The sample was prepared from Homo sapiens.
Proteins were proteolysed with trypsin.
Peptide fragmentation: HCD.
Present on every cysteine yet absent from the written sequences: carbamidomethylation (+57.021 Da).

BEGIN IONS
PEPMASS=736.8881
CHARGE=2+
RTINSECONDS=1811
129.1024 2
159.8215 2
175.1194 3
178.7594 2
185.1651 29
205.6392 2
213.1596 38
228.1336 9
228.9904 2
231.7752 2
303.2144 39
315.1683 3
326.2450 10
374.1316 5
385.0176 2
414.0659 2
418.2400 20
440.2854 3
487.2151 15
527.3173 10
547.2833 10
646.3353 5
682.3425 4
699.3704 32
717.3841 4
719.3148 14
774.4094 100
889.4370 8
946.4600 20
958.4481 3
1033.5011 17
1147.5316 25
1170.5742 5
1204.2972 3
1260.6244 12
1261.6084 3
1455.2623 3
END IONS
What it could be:
1. LVINSGN(+0.98)GAVEDRK, 99%
Mods: deamidation on N7; Precursor error: -1.0 ppm; Bond coverage: 10 of 13; Order not shown by the fragments: L1-V2, A9-V10, R13-K14
Matched peaks: 129.1024 [y1-H2O], 185.1651 [a2], 213.1596 [b2], 228.1336 [internal IN], 303.2144 [y2], 315.1683 [internal INS], 326.2450 [b3], 374.1316 [internal NSGN(+0.98)], 418.2400 [y3], 440.2854 [b4], 527.3173 [b5], 547.2833 [y4], 682.3425 [b7-NH3], 699.3704 [b7], 717.3841 [y6], 774.4094 [y7], 889.4370 [y8], 946.4600 [y9], 1033.5011 [y10], 1147.5316 [y11], 1170.5742 [b12], 1260.6244 [y12]